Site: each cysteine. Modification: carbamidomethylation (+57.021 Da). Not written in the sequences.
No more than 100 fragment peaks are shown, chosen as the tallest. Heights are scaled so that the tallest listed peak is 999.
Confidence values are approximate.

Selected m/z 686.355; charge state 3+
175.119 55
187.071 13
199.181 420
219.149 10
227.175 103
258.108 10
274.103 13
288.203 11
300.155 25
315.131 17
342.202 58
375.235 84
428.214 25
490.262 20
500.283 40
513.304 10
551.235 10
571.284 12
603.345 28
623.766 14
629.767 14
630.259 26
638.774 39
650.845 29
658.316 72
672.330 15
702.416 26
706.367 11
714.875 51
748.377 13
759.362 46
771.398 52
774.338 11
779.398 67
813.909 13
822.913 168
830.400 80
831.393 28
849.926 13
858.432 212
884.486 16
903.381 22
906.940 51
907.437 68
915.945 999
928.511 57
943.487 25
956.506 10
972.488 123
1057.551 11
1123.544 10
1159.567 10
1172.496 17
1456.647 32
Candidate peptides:
- LIDASEQSREPEVIDTVR [0.99]
Formula: C86H145N25O33
Calculated mass: 2056.0437 Da
Matched intensity: 80%
Backbone bonds with an ion: 14 of 17
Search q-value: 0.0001
Protein match: Methionine synthase (metH, Q55786)
Position in protein: 892-909
Taxon: Synechocystis sp.
Observed mass: 2056.043 Da
Residues the ladder does not order: S8-R9, P11-E12, T16-V17
Peak identities:
175.119	y1
187.071	DA internal
199.181	a2
227.175	b2
258.108	EQ internal
274.103	DAS internal
300.155	IDA internal
342.202	b3
375.235	y3
490.262	y4
603.345	y5
650.845	y11(2+)
702.416	y6
706.367	y12-NH3(2+)
714.875	y12(2+)
779.398	y13(2+)
813.909	y14-H2O(2+)
822.913	y14(2+)
849.926	y15-NH3(2+)
858.432	y15(2+)
906.940	y16-H2O(2+)
907.437	y16-NH3(2+)
915.945	y16(2+)
928.511	y8
972.488	y17(2+)
1057.551	y9

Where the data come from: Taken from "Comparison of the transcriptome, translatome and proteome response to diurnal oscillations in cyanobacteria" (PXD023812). Sample origin: Synechocystis sp. PCC 6803 substr. GT-I. The sample: strain: PCC 6803 substrain GT-I; material: cells; medium: BG-11; setting: turbidostat photobioreactor, artificial day-night light regime, 7% CO2. Digested with trypsin. For these measurements the instrument was Q Exactive HF and fragmentation was done by HCD.